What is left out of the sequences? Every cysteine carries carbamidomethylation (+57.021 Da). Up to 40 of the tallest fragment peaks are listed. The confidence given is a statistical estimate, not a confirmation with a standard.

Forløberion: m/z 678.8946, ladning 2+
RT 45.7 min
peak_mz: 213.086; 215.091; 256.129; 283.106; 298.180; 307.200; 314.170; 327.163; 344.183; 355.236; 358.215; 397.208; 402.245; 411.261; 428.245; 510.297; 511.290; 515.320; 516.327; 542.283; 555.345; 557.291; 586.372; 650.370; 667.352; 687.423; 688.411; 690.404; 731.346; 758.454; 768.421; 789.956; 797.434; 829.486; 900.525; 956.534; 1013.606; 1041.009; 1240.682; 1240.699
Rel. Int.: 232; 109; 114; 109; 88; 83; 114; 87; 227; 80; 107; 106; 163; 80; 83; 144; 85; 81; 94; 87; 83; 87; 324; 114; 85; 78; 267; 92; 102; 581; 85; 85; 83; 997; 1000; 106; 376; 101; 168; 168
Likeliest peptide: ETILAAATAILNR, 99%
PTMs: none | Elemental formula: C59H105N17O19 | Calculated monoisotopic mass: 1355.7773 Da | Mass error: -1.9 ppm | Matched intensity: 58% | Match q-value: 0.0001 | Species: Caulobacter vibrioides | Order not shown by the fragments: E1-I3, A9-I10, L11-R13
Fragment matches: {"213.09": "b2-H2O", "344.18": "b3", "402.25": "y3", "510.30": "b5-H2O", "555.35": "y11-NH3²⁺", "586.37": "y5", "687.42": "y6", "758.45": "y7", "829.49": "y8", "900.53": "y9", "1013.61": "y10"}

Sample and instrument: The sample comes from Caulobacter vibrioides NA1000. Sample conditions: strain: NA1000; material: whole cells. The peptides result from digestion with trypsin. Acquisition instrument: timsTOF Pro.